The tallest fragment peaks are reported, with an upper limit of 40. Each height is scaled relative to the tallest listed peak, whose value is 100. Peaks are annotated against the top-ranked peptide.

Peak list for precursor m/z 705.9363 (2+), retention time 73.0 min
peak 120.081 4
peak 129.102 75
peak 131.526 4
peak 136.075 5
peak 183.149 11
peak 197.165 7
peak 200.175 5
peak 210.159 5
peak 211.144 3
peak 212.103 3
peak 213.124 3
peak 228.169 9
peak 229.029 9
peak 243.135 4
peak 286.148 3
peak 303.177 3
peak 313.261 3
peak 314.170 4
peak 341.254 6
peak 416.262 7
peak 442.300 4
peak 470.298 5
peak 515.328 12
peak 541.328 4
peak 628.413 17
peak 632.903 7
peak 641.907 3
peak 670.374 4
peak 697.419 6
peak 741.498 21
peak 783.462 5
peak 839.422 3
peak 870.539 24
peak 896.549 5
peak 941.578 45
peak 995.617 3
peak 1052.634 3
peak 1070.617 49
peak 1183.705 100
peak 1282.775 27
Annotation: 1183.71 y10; 1070.62 y9; 941.58 y8; 1282.78 y11; 870.54 y7; 741.50 y6; 628.41 y5; 515.33 y4; 228.17 b2; 416.26 y3; 632.90 b11^2+; 697.42 precursor-17^2+; 341.25 b3; 200.18 a2; 896.55 b8; 470.30 b4; 783.46 b7; 210.16 b2-18; 670.37 b6; 243.14 int LE; 442.30 a4; 314.17 int LEA; 313.26 a3; 211.14 b2-17; 303.18 y2; 286.15 y2-17; 995.62 b9
Putative peptide: KVLEAELLVLRQ
ID confidence: near certain, 99%
Competing matches: none found
Modifications: none; Elemental formula: C64H115N17O18; Calculated mass: 1409.8606 Da; Error: -1.8 ppm; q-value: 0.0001; Protein: Neurofilament light polypeptide (NEFL, P07196); Position in protein: 116-127; Precursor neutral mass: 1409.858 Da; Order taken from the database: none

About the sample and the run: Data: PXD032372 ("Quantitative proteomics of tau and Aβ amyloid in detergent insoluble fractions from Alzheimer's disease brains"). The biological source of the sample is Homo sapiens. Sample conditions: material: frontal cortex; clinical group: Alzheimer's disease. Proteins were cut into peptides with Lys-N. Recorded with HCD fragmentation (instrument: Orbitrap Eclipse).